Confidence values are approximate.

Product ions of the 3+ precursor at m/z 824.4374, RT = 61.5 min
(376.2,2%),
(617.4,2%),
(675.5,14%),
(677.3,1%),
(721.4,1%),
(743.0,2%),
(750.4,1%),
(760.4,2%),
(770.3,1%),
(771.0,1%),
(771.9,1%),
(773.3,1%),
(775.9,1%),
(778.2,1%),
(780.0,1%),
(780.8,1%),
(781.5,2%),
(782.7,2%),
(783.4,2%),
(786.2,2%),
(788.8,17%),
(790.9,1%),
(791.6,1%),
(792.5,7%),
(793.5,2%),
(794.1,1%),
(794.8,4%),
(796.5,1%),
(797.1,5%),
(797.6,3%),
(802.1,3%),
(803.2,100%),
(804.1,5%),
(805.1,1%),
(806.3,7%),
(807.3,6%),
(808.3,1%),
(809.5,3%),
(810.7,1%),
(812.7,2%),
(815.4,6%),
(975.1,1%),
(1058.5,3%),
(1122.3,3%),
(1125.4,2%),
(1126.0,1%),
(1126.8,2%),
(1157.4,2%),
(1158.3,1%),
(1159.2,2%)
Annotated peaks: 806.3 -> y5, 675.5 -> y10++, 1122.3 -> b8, 782.7 -> b12++
ID: [TMT6plex]-TEM[Oxidation]VTISDASQRTEISTK[TMT6plex] [strong]
PTMs: a TMT 6/10/11-plex tag on the N-terminus, oxidation on M3 and a TMT 6/10/11-plex tag on K18 | Calculated monoisotopic mass: 2470.2991 Da | Share of listed intensity explained: 11% | Cleavages seen: 3 of 17 | Residues whose order the peaks leave open: T1-D8, A9-R12, E14-K18

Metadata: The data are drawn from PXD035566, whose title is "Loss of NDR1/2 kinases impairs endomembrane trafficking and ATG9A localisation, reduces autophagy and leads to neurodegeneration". The sample comes from Mus musculus. Hippocampus lysis, trypsin digestion, TMT 10-plex labelling, pooling, C18 cleanup, sequential TiO2/Fe-NTA phosphoenrichment (flow-through for total proteome), high-pH reversed-phase fractionation; DDA on Orbitrap Eclipse with HCD MS2 or SPS MS3. Enzyme used for proteolysis: trypsin. Mass spectrometer Orbitrap Eclipse, fragmentation CID. The fragment scans are low resolution (about ±0.5 m/z).